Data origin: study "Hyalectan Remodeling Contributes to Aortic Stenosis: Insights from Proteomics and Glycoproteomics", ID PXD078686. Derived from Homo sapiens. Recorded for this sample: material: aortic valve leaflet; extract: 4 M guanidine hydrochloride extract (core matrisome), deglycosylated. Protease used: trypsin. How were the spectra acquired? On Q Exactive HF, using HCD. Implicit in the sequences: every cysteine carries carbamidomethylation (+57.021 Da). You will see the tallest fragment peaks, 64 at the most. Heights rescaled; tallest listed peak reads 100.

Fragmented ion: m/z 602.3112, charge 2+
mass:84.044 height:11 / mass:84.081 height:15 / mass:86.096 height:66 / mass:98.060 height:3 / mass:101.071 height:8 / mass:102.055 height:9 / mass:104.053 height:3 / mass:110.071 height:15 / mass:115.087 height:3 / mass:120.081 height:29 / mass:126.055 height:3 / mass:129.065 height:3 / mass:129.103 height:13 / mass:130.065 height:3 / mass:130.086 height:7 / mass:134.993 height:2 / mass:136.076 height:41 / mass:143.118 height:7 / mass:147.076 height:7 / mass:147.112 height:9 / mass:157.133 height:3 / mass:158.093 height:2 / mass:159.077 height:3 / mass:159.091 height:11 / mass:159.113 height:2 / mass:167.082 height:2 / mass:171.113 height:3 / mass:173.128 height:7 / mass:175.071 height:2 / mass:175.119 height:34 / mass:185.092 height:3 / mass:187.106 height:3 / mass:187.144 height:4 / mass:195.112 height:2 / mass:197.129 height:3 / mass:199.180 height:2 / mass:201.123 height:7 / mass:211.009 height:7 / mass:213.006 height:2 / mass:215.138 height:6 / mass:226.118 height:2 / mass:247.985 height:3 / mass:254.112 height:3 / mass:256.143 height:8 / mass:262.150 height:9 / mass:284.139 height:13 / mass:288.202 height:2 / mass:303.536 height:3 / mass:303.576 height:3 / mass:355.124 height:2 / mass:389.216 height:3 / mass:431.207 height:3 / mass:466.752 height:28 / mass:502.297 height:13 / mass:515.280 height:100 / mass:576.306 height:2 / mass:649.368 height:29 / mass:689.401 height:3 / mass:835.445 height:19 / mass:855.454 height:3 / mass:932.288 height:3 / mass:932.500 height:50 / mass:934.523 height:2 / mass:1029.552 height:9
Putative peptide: SSPPWFIVDR - very high, 99%
Mods: none; Monoisotopic mass: 1202.6084 Da; Share of listed intensity explained: 64%; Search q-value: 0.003; Source protein: Glia-derived nexin (SERPINE2, P07093); Species: Homo sapiens; Observed mass: 1202.608 Da; Stretches of unproven order: V8-D9
Matched peaks: 175.119 = y_1, 389.216 = y_3, 502.297 = y_4, 649.368 = y_5, 835.445 = y_6, 932.500 = y_7, 466.752 = y_7²⁺, 1029.552 = y_8, 515.280 = y_8²⁺, 175.071 = b_2, 158.093 = y_1-NH3, 254.112 = b_3-H2O, 147.076 = a_2, 167.082 = SP-H2O internal, 185.092 = SP internal, 195.112 = PP internal, 256.143 = PW-CO internal, 284.139 = PW internal, 431.207 = PWF internal, 86.096 = immonium L/I, 120.081 = immonium F, 159.091 = immonium W